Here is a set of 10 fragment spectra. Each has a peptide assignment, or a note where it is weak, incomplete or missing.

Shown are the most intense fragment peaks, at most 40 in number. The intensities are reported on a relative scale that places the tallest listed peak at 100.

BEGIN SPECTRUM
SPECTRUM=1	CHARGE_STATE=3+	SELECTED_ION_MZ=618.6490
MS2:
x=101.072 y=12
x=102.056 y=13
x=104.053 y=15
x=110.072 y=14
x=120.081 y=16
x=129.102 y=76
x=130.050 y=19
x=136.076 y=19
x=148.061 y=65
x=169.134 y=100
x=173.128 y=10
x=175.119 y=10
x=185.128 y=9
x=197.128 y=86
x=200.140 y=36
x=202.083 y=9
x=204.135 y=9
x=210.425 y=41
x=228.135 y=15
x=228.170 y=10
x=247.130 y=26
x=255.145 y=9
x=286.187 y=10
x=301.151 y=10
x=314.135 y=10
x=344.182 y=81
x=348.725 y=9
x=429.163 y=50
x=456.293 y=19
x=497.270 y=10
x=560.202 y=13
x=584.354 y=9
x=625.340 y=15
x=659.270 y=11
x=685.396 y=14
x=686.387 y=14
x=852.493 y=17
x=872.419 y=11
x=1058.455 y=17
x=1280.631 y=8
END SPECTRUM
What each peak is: 148.061 (y1 +E), 247.130 (y2 +V), 344.182 (y3 +P), 228.170 (b2 +VK), 852.493 (b8), 130.050 (y1-H2O), 204.135 (b4-NH3++), 301.151 (VSN internal), 314.135 (PTD internal), 429.163 (PTDD internal), 497.270 (PVSNV internal), 560.202 (PTDDM internal), 659.270 (PTDDMV internal), 101.072 (imm(Q)), 102.056 (imm(E)), 104.053 (imm(M))
Possible peptides:
1. VKPVSNVQPTDDMVPVE, very likely

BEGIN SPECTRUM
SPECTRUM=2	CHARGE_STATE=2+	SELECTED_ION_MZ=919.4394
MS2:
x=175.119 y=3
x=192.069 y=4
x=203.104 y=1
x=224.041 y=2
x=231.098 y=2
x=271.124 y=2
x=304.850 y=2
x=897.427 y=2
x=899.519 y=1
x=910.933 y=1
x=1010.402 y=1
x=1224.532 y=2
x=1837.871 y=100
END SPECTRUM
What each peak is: 175.119 (y1 +R), 1010.402 (y8), 1224.532 (y10 +TL), 899.519 (b8), 271.124 (b2-NH3), 910.933 (precursor-NH3++), 1837.871 (precursor)
Possible peptides:
1. MRVNITLAC[+71.0371]TEC[+71.0371]GER, very likely

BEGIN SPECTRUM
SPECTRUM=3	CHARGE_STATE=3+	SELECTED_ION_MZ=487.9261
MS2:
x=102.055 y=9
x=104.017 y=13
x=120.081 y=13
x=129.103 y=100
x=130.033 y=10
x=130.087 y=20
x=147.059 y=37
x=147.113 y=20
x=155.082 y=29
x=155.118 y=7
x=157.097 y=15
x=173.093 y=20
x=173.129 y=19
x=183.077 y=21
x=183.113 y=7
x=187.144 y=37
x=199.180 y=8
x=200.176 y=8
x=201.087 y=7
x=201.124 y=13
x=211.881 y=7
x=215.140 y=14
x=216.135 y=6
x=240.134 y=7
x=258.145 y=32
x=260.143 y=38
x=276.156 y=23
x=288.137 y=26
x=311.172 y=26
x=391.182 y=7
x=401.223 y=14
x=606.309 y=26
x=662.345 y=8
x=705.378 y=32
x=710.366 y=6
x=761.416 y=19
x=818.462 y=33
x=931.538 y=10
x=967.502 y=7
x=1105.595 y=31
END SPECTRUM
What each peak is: 147.113 (y1 +K), 276.156 (y2 +E), 391.182 (y3 +D), 260.143 (y4++ +K), 606.309 (y5 +S), 705.378 (y6 +V), 818.462 (y7 +I), 931.538 (y8 +L), 1105.595 (y9 +C[+71.0371]), 201.087 (b2 +EA), 129.103 (y1-H2O), 130.087 (y1-NH3), 258.145 (y2-H2O), 401.223 (y7-NH3++), 183.077 (b2-H2O), 102.055 (a1), 173.093 (a2), 157.097 (GV internal), 216.135 (SK internal), 288.137 (C[+71.0371]L internal)
Possible peptides:
1. EAGVC[+71.0371]LIVSKDEK, very likely

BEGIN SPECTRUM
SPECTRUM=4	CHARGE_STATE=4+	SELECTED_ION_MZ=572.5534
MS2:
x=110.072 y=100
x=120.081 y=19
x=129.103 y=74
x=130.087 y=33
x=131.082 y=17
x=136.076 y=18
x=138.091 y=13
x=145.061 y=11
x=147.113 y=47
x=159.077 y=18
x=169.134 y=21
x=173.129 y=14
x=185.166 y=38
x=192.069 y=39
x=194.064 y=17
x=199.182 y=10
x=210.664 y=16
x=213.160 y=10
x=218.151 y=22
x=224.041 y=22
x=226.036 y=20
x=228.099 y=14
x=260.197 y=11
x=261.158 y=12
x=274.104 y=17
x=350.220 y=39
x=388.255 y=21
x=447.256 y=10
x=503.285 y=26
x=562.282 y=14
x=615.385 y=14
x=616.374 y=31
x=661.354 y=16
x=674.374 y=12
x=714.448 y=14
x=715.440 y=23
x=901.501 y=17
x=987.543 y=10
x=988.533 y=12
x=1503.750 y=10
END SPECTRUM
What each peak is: 147.113 (y1 +K), 260.197 (y2 +L), 674.374 (y6), 213.160 (b2 +VL), 350.220 (b3 +H), 129.103 (y1-H2O), 130.087 (y1-NH3), 185.166 (a2), 110.072 (imm(H))
Possible peptides:
1. VLHPVC[+71.0371]GKPM[+15.9949]VEHVVDEALK, very likely

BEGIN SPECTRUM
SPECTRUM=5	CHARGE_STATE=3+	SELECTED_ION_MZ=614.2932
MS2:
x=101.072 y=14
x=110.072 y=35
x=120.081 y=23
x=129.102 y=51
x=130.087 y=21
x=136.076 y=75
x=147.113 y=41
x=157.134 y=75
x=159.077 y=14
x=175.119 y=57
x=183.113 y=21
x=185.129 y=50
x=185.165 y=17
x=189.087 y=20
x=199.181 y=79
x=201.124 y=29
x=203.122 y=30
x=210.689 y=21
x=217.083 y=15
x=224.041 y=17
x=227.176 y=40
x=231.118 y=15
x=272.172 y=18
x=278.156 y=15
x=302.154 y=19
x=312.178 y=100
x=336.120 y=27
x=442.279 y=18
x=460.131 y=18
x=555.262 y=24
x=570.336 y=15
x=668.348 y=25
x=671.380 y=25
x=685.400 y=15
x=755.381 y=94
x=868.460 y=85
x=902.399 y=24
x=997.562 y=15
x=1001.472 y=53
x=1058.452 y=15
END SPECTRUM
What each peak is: 175.119 (y1 +R), 312.178 (y2 +H), 555.262 (y4 +QD), 668.348 (y5 +L), 755.381 (y6 +S), 868.460 (y7 +L), 185.129 (b2 +IA), 157.134 (a2), 460.131 (NDDD internal), 101.072 (imm(Q)), 110.072 (imm(H))
Possible peptides:
1. IASENDDDILSLQDHR, very likely

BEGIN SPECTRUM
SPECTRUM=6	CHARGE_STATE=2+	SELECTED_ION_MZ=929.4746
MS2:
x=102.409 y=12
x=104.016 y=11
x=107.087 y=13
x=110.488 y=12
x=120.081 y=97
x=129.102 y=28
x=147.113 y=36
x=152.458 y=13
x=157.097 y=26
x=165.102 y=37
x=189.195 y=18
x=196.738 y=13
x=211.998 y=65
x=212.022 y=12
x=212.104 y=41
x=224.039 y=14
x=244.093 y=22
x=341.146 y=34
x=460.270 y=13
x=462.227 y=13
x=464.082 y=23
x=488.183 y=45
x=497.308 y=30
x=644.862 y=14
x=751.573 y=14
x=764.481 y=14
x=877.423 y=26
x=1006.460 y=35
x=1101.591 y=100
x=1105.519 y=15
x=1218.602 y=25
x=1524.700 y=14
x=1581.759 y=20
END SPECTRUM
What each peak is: 147.113 (y1 +K), 460.270 (y4 +EAL), 1101.591 (y10), 157.097 (b2 +GV), 129.102 (a2), 341.146 (PNE internal), 488.183 (PNEM[Oxidation] internal)
Possible peptides:
1. GVIPNEM[Oxidation]PASWSLEALK, very likely

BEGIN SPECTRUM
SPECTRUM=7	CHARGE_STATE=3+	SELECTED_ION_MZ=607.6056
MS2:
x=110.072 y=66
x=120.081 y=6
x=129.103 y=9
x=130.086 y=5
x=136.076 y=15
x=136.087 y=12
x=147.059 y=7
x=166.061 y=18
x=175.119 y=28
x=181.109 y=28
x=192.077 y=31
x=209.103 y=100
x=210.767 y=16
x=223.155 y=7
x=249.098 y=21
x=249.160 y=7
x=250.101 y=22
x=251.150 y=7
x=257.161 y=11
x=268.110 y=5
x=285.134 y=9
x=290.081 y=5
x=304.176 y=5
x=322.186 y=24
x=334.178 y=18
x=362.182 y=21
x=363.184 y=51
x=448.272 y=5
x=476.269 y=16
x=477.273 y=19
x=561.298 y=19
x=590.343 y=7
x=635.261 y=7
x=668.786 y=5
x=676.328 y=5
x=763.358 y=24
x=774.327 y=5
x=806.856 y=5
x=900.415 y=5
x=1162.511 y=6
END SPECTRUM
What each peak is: 561.298 (y4), 676.328 (y5 +D), 763.358 (y6 +S), 900.415 (y7 +H), 1162.511 (y9 +DF), 668.786 (y10++ +C[+71.0371]), 806.856 (y12++ +LY), 209.103 (b2 +AH), 322.186 (b3 +L), 774.327 (b6 +YC[+71.0371]D), 129.103 (y1-H2O), 130.086 (y1-NH3), 304.176 (b3-H2O), 181.109 (a2), 223.155 (HL-CO internal), 251.150 (HL internal), 285.134 (FH internal), 290.081 (C[+71.0371]D internal), 110.072 (imm(H)), 120.081 (imm(F)), 136.076 (imm(Y))
Possible peptides:
1. AHLYC[+71.0371]DFHSDEREK, very likely

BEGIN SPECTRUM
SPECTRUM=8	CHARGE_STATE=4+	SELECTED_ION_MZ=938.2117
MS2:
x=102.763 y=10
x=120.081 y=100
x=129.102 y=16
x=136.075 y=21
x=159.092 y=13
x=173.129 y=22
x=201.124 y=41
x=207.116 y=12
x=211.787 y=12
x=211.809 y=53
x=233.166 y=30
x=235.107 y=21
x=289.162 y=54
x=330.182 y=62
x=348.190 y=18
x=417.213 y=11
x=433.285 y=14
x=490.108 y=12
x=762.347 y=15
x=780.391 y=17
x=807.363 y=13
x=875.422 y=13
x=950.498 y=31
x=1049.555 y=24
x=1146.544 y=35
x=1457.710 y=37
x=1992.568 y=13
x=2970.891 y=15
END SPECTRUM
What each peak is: 289.162 (y2 +NR), 762.347 (y6), 875.422 (y7 +I), 1146.544 (y9 +PC[+71.0371]), 1457.710 (y12 +PLT), 201.124 (b2 +IS), 348.190 (b3 +F), 330.182 (b3-H2O), 173.129 (a2), 235.107 (SF internal), 120.081 (imm(F)), 159.092 (imm(W))
Possible peptides:
1. ISFISFSSAMHSVIAIDENDKPLTPC[+71.0371]ITWADNR, toss-up

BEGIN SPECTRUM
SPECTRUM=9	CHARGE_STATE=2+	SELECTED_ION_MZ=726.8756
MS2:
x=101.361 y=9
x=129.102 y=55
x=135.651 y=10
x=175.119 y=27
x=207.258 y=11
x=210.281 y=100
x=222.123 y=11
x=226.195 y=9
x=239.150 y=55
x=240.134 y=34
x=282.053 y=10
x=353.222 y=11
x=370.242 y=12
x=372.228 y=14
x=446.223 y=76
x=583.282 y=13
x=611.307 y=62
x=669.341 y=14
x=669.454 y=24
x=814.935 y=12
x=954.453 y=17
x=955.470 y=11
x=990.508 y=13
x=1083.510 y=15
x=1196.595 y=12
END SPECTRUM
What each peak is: 446.223 (y4), 583.282 (y5 +H), 954.453 (y9), 1083.510 (y10 +E), 1196.595 (y11 +L), 370.242 (b3 +QKL), 129.102 (y1-H2O), 239.150 (b2-H2O), 240.134 (b2-NH3), 353.222 (b3-NH3), 990.508 (b9-NH3)
Possible peptides:
1. QKLESGQVHPSDK, very likely

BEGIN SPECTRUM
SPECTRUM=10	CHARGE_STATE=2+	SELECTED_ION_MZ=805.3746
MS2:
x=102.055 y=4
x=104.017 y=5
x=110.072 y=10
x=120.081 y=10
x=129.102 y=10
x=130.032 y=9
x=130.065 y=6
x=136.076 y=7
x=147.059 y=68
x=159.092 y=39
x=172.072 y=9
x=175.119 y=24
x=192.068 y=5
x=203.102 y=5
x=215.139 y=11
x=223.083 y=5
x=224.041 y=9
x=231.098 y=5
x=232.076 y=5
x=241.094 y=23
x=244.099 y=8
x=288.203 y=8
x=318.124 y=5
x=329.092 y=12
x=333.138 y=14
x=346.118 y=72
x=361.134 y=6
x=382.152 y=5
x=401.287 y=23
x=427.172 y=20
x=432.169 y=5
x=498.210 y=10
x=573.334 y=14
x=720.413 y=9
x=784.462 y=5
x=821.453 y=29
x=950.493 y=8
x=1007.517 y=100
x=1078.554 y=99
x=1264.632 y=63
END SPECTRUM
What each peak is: 175.119 (y1 +R), 288.203 (y2 +L), 401.287 (y3 +L), 573.334 (y5 +GD), 821.453 (y7 +TF), 950.493 (y8 +E), 1007.517 (y9 +G), 1078.554 (y10 +A), 1264.632 (y11 +W), 172.072 (b2 +NG), 346.118 (b3 +C[+71.0371]), 329.092 (b3-NH3), 318.124 (a3), 203.102 (ET-CO internal), 231.098 (ET internal), 232.076 (GC[+71.0371] internal), 333.138 (C[+71.0371]W-CO internal), 361.134 (C[+71.0371]W internal), 432.169 (C[+71.0371]WA internal), 102.055 (imm(E)), 120.081 (imm(F)), 159.092 (imm(W))
Possible peptides:
1. NGC[+71.0371]WAGETFGDLLR, very likely

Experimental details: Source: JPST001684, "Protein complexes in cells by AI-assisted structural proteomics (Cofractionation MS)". Organism of origin: Bacillus subtilis subsp. subtilis str. 168. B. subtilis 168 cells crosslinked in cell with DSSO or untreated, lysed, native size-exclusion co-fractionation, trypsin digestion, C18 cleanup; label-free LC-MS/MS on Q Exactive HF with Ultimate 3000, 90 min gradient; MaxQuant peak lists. Cleaved with trypsin.